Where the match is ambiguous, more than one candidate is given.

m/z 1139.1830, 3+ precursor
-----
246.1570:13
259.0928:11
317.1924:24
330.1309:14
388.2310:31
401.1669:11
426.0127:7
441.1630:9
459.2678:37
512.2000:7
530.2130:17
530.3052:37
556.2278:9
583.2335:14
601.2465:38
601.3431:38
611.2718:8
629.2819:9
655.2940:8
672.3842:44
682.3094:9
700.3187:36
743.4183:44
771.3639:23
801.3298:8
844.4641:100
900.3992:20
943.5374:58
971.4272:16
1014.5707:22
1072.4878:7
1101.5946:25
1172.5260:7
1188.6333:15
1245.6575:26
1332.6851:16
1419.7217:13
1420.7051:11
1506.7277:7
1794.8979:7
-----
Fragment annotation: y2 = 246.1570, y3 = 317.1924, y4 = 388.2310, y5 = 459.2678, y6 = 530.3052, y7 = 601.3431, y8 = 672.3842, y9 = 743.4183, y10 = 844.4641, y11 = 943.5374, y12 = 1014.5707, y13 = 1101.5946, y14 = 1188.6333, y15 = 1245.6575, y16 = 1332.6851, y17 = 1419.7217, y28^2 = 1172.5260, b4 = 401.1669, b5 = 530.2130, b6 = 601.2465, b7 = 700.3187, b8 = 771.3639, b9 = 900.3992, b10 = 971.4272, b11 = 1072.4878, b5-H2O = 512.2000, b6-H2O = 583.2335, b7-H2O = 682.3094, EE internal = 259.0928, AEE internal = 330.1309
Leading candidate: AAEEEAVAEATGGSSSSSSNSSSSGSSAVTAAAAAAAAR (0.99)
Modified residues: none
Formula: C132H219N43O63
Explained intensity: 90%
Backbone bonds with an ion: 24 of 38
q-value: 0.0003
Source protein: Uncharacterized protein (CHLRE_04g217904v5, A0A2K3DTE5)
Species: Chlamydomonas reinhardtii
Observed mass: 3414.527 Da
Residues the ladder does not order: A1-E4, G12-S22, A38-R39

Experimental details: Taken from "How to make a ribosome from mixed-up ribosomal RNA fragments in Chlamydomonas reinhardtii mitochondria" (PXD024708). Sample from Chlamydomonas reinhardtii. The proteins underwent trypsin digestion. Data were collected on Q Exactive.